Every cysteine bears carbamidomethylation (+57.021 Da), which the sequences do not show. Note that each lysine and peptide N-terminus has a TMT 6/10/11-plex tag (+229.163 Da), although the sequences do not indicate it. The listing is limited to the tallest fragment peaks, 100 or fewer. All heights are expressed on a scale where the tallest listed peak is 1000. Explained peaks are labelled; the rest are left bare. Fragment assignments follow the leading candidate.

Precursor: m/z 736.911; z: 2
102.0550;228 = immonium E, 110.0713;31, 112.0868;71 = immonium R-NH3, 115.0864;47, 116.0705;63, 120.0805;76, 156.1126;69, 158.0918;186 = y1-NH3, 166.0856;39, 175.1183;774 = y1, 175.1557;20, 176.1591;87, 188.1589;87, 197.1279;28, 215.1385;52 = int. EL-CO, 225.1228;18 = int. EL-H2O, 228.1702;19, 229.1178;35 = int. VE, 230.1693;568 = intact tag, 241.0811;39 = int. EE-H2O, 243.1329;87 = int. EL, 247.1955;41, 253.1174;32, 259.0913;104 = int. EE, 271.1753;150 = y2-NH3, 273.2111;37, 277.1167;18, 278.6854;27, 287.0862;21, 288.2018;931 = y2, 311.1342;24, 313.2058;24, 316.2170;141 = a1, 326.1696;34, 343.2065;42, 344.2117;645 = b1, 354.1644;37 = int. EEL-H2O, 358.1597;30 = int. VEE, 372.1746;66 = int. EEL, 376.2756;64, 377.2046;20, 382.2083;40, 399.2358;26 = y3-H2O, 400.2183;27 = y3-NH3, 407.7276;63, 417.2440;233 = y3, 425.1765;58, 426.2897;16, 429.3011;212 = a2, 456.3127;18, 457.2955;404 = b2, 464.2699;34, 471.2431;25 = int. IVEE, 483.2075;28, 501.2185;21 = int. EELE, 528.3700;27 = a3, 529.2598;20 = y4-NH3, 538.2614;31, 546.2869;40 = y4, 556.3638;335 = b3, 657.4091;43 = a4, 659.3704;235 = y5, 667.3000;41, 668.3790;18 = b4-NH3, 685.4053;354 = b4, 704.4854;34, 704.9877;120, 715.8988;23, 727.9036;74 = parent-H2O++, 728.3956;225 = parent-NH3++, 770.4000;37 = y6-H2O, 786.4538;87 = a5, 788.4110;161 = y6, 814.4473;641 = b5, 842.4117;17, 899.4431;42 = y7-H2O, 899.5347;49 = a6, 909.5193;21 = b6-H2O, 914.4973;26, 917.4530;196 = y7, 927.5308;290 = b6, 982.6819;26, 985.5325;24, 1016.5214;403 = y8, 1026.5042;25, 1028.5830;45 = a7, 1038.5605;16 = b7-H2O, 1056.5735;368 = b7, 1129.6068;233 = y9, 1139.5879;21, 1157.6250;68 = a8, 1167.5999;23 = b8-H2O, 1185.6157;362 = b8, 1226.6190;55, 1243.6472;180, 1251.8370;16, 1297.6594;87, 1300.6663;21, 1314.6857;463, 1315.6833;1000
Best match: NIVEELEELR (0.99)
Chemical formula: C61[13C]4H110N15[15N]O22
Intensity explained: 74%
From protein: Centrosomal protein CCDC61 (NEMVEDRAFT_v1g108036, A7S7P1)
Measured neutral mass: 1471.807 Da
Residues whose order the peaks leave open: none

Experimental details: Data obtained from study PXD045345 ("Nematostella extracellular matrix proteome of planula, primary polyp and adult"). Taxon: Nematostella vectensis. Sample conditions: material: decellularized mesoglea (extracellular matrix). Digestion of the proteins employed trypsin. The instrument was Q Exactive.